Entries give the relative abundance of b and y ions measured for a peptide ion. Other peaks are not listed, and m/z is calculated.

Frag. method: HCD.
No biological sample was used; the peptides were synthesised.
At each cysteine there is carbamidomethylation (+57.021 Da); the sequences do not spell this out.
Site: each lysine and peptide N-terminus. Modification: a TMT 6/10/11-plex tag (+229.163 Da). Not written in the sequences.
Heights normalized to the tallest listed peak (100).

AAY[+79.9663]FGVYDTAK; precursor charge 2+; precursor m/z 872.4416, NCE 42
301.207 92 b1
372.244 76 b2
376.276 100 y1
447.313 37 y2
548.361 60 y3
615.274 43 b3
663.387 19 y4
762.343 13 b4
819.364 31 b5
826.451 21 y5
918.432 17 b6
925.519 4 y6
982.541 11 y7
1129.609 6 y8
1196.523 11 b8

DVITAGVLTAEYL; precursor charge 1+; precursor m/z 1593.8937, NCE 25
345.197 11 b1
444.266 12 b2
557.350 22 b3
658.397 25 b4
729.434 41 b5
786.456 26 b6
885.524 81 b7
998.608 85 b8
1099.656 54 b9
1170.693 25 b10
1299.736 100 b11
1462.799 50 b12

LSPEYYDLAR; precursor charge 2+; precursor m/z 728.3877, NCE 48
175.119 100 y1
246.156 16 y2
319.169 2 y5++
343.254 55 b1
359.240 74 y3
430.286 52 b2
474.267 6 y4
527.339 1 b3
637.330 6 y5
656.382 44 b4
800.394 8 y6
819.445 11 b5
1026.489 4 y8
1097.535 7 b7
1113.521 2 y9

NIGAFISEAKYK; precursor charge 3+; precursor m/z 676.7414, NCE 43
344.213 100 b1
376.276 46 y1
448.802 5 y3++
457.297 27 b2
484.321 19 y4++
514.319 34 b3
539.339 33 y2
548.842 5 y5++
585.356 49 b4
592.358 11 y6++
648.900 5 y7++
722.434 6 y8++
732.424 37 b5
745.443 7 b10++
757.953 4 y9++
786.464 11 y10++
843.006 4 y11++
845.508 11 b6
896.597 8 y3
932.540 7 b7
967.634 5 y4
1061.583 7 b8
1096.677 4 y5
1132.620 4 b9
1183.709 13 y6
1296.793 4 y7
1571.920 3 y10

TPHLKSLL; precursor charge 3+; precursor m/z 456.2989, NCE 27
132.102 5 y1
245.186 5 y2
283.168 100 b3++
331.218 14 b1
332.218 4 y3
339.710 26 b4++
401.784 4 y5++
428.271 5 b2
518.339 35 b5++
518.839 23 y7++
561.855 11 b6++
565.330 40 b3
618.397 7 b7++
689.476 39 y4
802.560 28 y5

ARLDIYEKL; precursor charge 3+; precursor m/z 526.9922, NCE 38
132.102 2 y1
229.158 9 b2++
301.207 2 b1
343.213 100 b4++
399.755 4 b5++
457.308 1 b2
481.287 3 b6++
489.360 19 y2
545.808 6 b7++
618.402 15 y3
685.419 5 b4
781.466 17 y4
798.503 1 b5
894.550 10 y5
961.567 1 b6
1090.609 2 b7

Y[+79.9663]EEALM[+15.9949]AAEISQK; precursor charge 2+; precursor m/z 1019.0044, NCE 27
376.276 74 y1
473.200 32 b1
504.334 29 y2
591.366 100 y3
602.242 25 b2
704.450 58 y4
731.285 40 b3
802.322 37 b4
833.493 40 y5
904.530 34 y6
915.406 62 b5
975.567 50 y7
1062.442 31 b6
1122.603 25 y8
1133.479 22 b7
1204.516 19 b8
1235.687 14 y9
1306.724 19 y10
1333.558 26 b9
1435.766 8 y11
1446.642 27 b10
1564.809 10 y12